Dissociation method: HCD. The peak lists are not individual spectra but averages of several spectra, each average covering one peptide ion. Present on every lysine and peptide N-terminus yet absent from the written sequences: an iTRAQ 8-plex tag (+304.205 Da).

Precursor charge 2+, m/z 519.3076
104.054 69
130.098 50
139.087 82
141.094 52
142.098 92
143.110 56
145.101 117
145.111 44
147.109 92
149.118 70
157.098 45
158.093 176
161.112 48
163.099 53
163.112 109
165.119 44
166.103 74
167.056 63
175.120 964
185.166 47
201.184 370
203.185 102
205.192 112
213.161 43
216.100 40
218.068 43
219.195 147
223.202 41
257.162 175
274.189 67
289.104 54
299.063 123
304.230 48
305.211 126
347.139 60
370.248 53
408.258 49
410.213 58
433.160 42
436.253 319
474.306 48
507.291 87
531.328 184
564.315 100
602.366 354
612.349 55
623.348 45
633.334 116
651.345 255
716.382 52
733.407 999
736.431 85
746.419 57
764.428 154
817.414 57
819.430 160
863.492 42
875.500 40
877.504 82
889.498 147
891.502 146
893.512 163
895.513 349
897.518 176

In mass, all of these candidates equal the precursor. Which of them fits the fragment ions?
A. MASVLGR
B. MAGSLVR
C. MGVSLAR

Select B (MAGSLVR). b and y ions that find a matching peak: 6 for A, 11 for B and 4 for C.

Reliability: 0.99
Ion assignments: [(104.054, "M immonium"), (158.093, "y1-NH3"), (175.120, "y1"), (216.100, "internal-AGS"), (257.162, "y2-NH3"), (274.189, "y2"), (305.211, "tag ion"), (370.248, "y3-NH3"), (408.258, "a1"), (436.253, "b1"), (474.306, "y4"), (507.291, "b2"), (531.328, "y5"), (564.315, "b3"), (602.366, "y6"), (623.348, "a4"), (633.334, "b4-H2O"), (651.345, "b4"), (736.431, "a5"), (746.419, "b5-H2O"), (764.428, "b5"), (863.492, "b6")]